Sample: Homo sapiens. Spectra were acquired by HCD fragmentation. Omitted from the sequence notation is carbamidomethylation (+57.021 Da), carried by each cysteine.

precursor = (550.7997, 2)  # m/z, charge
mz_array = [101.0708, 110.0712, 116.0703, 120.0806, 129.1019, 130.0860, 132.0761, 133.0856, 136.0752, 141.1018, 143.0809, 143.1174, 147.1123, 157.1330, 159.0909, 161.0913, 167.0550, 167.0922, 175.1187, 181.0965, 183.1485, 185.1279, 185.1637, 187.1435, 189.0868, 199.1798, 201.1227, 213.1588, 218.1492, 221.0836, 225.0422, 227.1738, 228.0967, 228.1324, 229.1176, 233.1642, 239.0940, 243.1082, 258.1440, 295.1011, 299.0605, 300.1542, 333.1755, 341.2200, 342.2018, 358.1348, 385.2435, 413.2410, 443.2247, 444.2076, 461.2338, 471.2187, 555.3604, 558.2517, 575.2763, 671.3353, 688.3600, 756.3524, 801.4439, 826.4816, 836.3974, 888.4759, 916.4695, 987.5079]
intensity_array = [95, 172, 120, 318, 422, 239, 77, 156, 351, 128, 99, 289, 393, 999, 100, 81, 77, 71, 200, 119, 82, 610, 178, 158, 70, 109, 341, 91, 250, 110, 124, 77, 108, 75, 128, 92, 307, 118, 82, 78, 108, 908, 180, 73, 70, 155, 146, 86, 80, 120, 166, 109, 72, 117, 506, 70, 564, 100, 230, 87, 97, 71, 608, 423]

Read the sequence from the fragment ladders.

Precursor m/z 550.7997 at 2+ works out to 1099.585 Da neutral mass.

In the y series, reading runs from the C-terminus and begins at water plus a proton (19.018):
y1 147.1123: +128.0945 = K
y2 218.1492: +71.0369 = A
y3 333.1755: +115.0263 = D
y4 461.2338: +128.0583 = Q
y5 575.2763: +114.0425 = N
y6 688.3600: +113.0837 = L/I
y7 801.4439: +113.0839 = L/I
y8 916.4695: +115.0256 = D
y9 987.5079: +71.0384 = A
Final y -> MH+: 113.08 = L/I

b series, N-terminal residue first, counted from a proton (1.007):
b2 185.1279: +184.1206 = tentatively A + L/I, order unknown
b3 300.1542: +115.0263 = D
b4 413.2410: +113.0868 = L/I

The peptide IADILNQDAK is the match, with a theoretical mass of 1099.587 Da. Note that the steps do not separate L from I.

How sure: high, 99%
Matched peaks: immonium Q at 101.0708; y1-18 at 129.1019; y1-17 at 130.0860; y1 at 147.1123; a2 at 157.1330; b2 at 185.1279; internal IL-28 at 199.1798; y2-17 at 201.1227; y2 at 218.1492; internal IL at 227.1738; internal LN at 228.1324; internal DI at 229.1176; internal NQ at 243.1082; b3 at 300.1542; y3 at 333.1755; internal ILN at 341.2200; internal DIL at 342.2018; internal NQD at 358.1348; a4 at 385.2435; b4 at 413.2410; y4-18 at 443.2247; y4-17 at 444.2076; y4 at 461.2338; internal LNQD at 471.2187; y5-17 at 558.2517; y5 at 575.2763; y6-17 at 671.3353; y6 at 688.3600; y7 at 801.4439; y8 at 916.4695; y9 at 987.5079